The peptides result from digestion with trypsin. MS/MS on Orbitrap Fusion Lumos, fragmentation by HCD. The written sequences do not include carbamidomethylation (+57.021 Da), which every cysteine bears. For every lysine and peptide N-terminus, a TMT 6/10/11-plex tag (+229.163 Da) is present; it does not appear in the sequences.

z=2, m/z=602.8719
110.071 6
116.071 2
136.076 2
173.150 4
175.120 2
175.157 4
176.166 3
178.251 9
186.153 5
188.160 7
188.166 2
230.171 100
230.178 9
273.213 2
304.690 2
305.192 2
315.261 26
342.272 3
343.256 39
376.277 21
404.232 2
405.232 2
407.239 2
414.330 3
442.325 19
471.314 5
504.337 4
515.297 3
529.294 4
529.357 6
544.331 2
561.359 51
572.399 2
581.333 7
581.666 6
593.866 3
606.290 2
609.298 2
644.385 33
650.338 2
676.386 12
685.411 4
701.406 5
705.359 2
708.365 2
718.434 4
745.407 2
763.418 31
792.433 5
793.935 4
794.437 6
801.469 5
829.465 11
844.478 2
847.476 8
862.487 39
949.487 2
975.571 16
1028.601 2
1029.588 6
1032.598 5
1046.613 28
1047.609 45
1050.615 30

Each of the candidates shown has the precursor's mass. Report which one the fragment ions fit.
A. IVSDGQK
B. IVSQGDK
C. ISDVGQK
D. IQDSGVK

A
b and y ion matches: 12 for A, 8 for B, 8 for C and 5 for D.

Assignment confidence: 0.99
Peak assignments: 376.28 is y1, 504.34 is y2, 561.36 is y3, 676.39 is y4, 763.42 is y5, 862.49 is y6, 343.26 is b1, 442.33 is b2, 529.36 is b3, 644.39 is b4, 701.41 is b5, 829.47 is b6, 544.33 is y3-NH3, 745.41 is y5-H2O, 844.48 is y6-H2O, 315.26 is a1, 414.33 is a2, 801.47 is a6, 593.87 is parent-H2O++, 230.17 is cleaved tag